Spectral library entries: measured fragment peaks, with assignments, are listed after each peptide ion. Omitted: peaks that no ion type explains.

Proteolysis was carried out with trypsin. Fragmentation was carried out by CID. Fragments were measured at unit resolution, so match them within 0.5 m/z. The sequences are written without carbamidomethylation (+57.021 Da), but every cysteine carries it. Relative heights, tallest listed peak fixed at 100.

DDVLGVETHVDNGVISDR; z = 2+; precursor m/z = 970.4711
482.2 17 b5-H2O
490.3 24 y4
500.3 16 b5
646.4 20 y6
749.7 72 y14 2+
760.5 100 y7
761.4 36 y7 M+1
806.1 83 y15 2+
875.5 59 y8
876.4 40 y8 M+1
974.6 33 y9
975.6 18 y9 M+1
1065.6 37 b10
1066.6 17 b10 M+1
1111.6 89 y10
1112.7 54 y10 M+1
1180.6 44 b11
1181.7 23 b11 M+1
1212.7 94 y11
1213.7 59 y11 M+1
1323.8 21 y12-H2O or a13
1341.6 93 y12
1342.7 56 y12 M+1
1450.7 18 b14
1497.8 39 y14
1498.9 22 y14 M+1
Reliability: 99%

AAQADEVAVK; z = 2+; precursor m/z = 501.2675
147.2 3 y1
246.3 5 y2
271.3 9 b3
299.2 4 y3-H2O
317.4 12 y3
342.3 8 b4
416.4 9 y4
421.5 100 y8-H2O 2+
545.4 6 y5
660.4 30 y6
661.5 6 y6 M+1
685.4 4 b7
731.5 55 y7
732.5 13 y7 M+1
756.4 4 b8
842.5 8 y8-NH3
843.5 3 y8-NH3 M+1
855.5 10 b9
856.5 3 b9 M+1
859.5 14 y8
860.6 4 y8 M+1
Reliability: 99%

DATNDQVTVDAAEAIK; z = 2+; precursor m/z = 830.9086
331.3 4 y3
460.5 6 y4
517.2 4 b5
531.4 5 y5
602.5 13 y6
627.2 6 b6-H2O
628.3 8 b6-NH3
738.0 14 y14 2+
744.4 16 b7
917.5 100 y9
918.6 12 y9 M+1
926.6 15 b9-H2O
944.5 8 b9
1016.6 33 y10
1017.7 4 y10 M+1
1144.7 14 y11
1259.7 9 y12
1330.8 5 b13
1373.9 5 y13
1496.8 5 b15-H2O
1514.7 15 b15
1515.8 8 b15 M+1
Reliability: 99%

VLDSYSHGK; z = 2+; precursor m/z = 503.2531
185.2 15 a2
204.2 2 y2
213.2 11 b2
328.3 6 b3
339.7 3 y6 2+
341.3 2 y3
415.3 1 b4
428.3 9 y4
429.4 3 y4 M+1
591.3 12 y5
592.4 3 y5 M+1
678.4 24 y6
679.4 8 y6 M+1
775.4 8 y7-H2O
793.4 100 y7
794.4 37 y7 M+1
802.5 2 b7
906.5 8 y8
907.5 5 y8 M+1
Reliability: 99%

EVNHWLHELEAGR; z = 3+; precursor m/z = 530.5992
303.3 26 y3
397.4 7 y7-H2O 2+
406.5 53 y7 2+
450.0 100 b7-H2O 2+
454.9 26 y11 3+
545.4 77 y5
546.4 21 y5 M+1
556.0 37 y9 2+
571.1 24 b9-H2O 2+
580.1 9 b9 2+
624.6 24 y10 2+
635.6 17 b10-H2O 2+
648.3 13 b5-H2O
674.4 81 y6
675.4 25 y6 M+1
681.6 45 y11 2+
761.4 43 b6-H2O
762.5 17 b6-H2O M+1
779.5 9 b6
811.5 8 y7
898.5 7 b7-H2O
Reliability: 99%